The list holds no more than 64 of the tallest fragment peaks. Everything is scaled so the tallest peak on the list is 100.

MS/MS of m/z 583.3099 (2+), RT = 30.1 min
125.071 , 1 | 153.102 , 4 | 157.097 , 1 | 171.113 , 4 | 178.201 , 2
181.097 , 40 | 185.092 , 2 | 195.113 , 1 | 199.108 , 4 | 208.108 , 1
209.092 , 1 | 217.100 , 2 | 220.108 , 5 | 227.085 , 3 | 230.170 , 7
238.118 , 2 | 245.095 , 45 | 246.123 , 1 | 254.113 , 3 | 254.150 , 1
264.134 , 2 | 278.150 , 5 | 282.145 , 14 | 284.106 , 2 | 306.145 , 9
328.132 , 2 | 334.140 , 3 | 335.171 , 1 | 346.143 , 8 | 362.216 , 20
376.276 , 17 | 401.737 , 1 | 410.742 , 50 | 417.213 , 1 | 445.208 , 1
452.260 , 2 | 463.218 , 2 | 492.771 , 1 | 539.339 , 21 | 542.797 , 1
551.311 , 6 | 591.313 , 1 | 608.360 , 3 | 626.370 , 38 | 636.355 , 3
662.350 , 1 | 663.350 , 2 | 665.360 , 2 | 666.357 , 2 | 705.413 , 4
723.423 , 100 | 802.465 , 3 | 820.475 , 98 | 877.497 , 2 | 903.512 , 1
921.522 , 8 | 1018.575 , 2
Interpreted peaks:
  376.276 y1+
  539.339 y2+
  626.370 y3+
  723.423 y4+
  362.216 y4++
  820.475 y5+
  410.742 y5++
  921.522 y6+
  1018.575 y7+
  245.095 b2+
  346.143 b3+
  608.360 y3-H2O+
  705.413 y4-H2O+
  802.465 y5-H2O+
  401.737 y5-H2O++
  903.512 y6-H2O+
  452.260 y6-H2O++
  181.097 b2-CH4SO+
  227.085 b2-H2O+
  282.145 b3-CH4SO+
  328.132 b3-H2O+
  217.100 a2+
  551.311 p-CH4SO++
  157.097 int PS-CO
  171.113 int PT-CO
  185.092 int PS
  195.113 int PP
  199.108 int PT
  445.208 int PPSY
  230.170 tag ion
ID: M[+15.9949]PTPPSYK[+229.1629] (near certain, 99%)
Modifications: oxidation on M1 and a TMT 6/10/11-plex tag on K8; Formula: C50[13C]4H85N10[15N]O15S; Monoisotopic mass: 1164.6052 Da; Matched intensity: 89%; Bond coverage: 7 of 7; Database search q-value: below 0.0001; Species: Mus musculus

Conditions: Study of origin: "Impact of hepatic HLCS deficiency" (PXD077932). The sample under study is from Mus musculus. Sample details: run type: fraction series; material: liver; genotype: Hlcs floxed; time: 24 h fasted; tmt mix: eGFP-injected control and iCre-injected Hlcs liver knockout; fraction: 24. Protease: trypsin. MS2 spectra: HCD, acquired on Orbitrap Fusion Lumos.